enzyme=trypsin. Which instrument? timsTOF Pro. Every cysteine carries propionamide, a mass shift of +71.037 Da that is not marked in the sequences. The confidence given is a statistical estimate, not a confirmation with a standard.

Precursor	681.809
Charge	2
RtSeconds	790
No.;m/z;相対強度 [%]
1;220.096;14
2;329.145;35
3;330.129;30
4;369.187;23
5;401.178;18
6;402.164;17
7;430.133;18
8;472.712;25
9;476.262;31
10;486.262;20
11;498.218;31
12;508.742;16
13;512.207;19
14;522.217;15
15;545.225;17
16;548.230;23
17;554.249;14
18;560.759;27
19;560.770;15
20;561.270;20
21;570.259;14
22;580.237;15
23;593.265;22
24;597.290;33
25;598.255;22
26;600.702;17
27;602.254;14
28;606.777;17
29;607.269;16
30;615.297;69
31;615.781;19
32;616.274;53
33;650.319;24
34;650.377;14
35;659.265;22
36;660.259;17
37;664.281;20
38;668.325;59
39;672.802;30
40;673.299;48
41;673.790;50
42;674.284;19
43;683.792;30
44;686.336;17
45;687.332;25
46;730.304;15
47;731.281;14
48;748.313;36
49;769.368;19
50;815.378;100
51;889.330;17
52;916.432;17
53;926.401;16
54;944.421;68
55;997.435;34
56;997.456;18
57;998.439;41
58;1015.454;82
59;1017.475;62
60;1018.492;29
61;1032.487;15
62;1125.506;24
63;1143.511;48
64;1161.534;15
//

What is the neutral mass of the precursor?
1361.603 Da. Working: subtract the proton mass 1.00728 from the m/z, then multiply by 2.

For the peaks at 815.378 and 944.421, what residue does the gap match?
The step is 129.043; glutamate (E) has residue mass 129.043 and matches it.

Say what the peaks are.
b(7) 815.378, b(9) 1015.454, b(5) 615.297, b(8) 944.421, b(6)-H2O 668.325, precursor-NH3^2 673.299, b(10) 1143.511, b(9)-NH3 998.439, y(8) 748.313, int. EAQ 329.145, b(5)-H2O 597.290, b(4)-H2O 498.218, int. AEE 330.129, precursor-H2O^2 672.802, b(8)^2 472.712, b(10)-H2O 1125.506, y(6) 548.230, y(7)-H2O 659.265, b(11)^2 615.781, b(9)-H2O 997.456, y(5)-H2O 401.178, y(7)-NH3 660.259, b(6) 686.336, a(8) 916.432, y(5)-NH3 402.164, b(11)-H2O^2 606.777, b(8)-H2O 926.401, b(11)-NH3^2 607.269, y(8)-H2O 730.304, y(3) 220.096, y(8)-NH3 731.281

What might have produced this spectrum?
EKEEVAEEAQSGG
Probability correct: 99%

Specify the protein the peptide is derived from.
Gamma-synuclein (SNCG, O76070), residues 114 to 126.

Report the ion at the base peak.
The ion b(7) accounts for m/z 815.378: the first 7 residues (EKEEVAE), charge 1+.

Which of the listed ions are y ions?
y3, y6 and y8.